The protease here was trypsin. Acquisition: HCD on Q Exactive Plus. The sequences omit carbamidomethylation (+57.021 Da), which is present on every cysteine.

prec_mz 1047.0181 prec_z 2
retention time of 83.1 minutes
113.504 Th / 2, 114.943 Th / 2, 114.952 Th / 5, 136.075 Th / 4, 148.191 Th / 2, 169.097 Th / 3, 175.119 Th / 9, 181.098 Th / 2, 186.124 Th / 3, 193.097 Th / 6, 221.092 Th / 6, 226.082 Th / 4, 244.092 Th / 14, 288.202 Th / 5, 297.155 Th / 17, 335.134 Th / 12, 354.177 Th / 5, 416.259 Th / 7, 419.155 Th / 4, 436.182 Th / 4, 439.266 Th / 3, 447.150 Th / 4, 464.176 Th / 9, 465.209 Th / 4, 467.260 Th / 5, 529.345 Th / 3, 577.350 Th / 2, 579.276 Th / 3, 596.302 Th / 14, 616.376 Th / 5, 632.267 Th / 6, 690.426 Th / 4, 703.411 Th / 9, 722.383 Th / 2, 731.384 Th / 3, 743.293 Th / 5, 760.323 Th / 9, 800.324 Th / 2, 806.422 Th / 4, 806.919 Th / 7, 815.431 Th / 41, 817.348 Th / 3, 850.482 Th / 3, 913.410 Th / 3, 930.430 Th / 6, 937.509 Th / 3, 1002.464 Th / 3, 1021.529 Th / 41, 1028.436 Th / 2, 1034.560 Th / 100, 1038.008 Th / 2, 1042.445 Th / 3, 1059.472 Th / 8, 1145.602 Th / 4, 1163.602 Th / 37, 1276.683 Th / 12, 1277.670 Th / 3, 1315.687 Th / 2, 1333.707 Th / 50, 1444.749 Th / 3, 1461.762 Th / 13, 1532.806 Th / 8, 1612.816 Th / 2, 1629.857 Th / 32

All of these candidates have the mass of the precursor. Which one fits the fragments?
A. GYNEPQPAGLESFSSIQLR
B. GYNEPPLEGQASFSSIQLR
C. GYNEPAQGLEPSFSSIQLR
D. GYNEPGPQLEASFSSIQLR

C, i.e. GYNEPAQGLEPSFSSIQLR. Number of matched b and y ions: 14 for A, 14 for B, 25 for C and 14 for D.

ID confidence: 0.99
Marked peaks: y9 1034.560, y12 1333.707, y15(2+) 815.431, y10 1163.602, y15 1629.857, PAQ internal 297.155, PAQGLE internal 596.302, NE internal 244.092, y13 1461.762, y11 1276.683, b3 335.134, y1 175.119, b7 760.323, b4 464.176, y6 703.411, y14 1532.806, b10 1059.472, y3 416.259, y15-17(2+) 806.919, b2 221.092, b9 930.430, b6 632.267, a2 193.097, PAQG internal 354.177, PAQGL internal 467.260, y5 616.376, y2 288.202, b7-17 743.293, NE-18 internal 226.082, y10-18 1145.602, b4-17 447.150, a4 436.182, Y immonium 136.075, y15-18(2+) 806.422, y13-17 1444.749, y7 850.482, y4 529.345, PA internal 169.097, b8 817.348, b9-17 913.410, y8 937.509, b10-17 1042.445, y13(2+) 731.384, precursor-18(2+) 1038.008, y15-17 1612.816, y13-18(2+) 722.383, y12-18 1315.687, b8-17 800.324